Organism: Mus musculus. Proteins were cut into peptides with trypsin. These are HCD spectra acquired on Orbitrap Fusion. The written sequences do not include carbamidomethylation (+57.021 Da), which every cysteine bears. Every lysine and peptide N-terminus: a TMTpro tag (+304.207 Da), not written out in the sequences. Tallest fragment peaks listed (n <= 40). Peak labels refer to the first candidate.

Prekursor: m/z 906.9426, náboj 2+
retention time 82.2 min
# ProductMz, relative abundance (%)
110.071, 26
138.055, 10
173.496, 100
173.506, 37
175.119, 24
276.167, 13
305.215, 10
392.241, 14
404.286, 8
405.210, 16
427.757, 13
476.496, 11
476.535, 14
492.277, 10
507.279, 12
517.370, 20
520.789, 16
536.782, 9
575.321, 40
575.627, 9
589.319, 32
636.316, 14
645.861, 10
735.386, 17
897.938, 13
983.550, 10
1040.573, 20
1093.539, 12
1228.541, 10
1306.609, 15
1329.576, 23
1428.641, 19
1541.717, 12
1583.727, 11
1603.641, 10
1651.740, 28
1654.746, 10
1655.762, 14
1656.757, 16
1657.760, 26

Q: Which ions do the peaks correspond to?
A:
m/z 175.12: y1
m/z 276.17: y2
m/z 405.21: y3
m/z 1306.61: y11
m/z 507.28: b2
m/z 636.32: b3
m/z 735.39: b4
m/z 1093.54: b7
m/z 897.94: parent-H2O++
m/z 305.22: cleaved tag

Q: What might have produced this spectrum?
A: SDEVTQEISDETR
Assignment confidence: 99%
Likely also present: VLHEAEGHIVTCETNTGEVYR [z=3] - b2 517.37, b6 983.55, b7 1040.57, y11 1329.58, y12 1428.64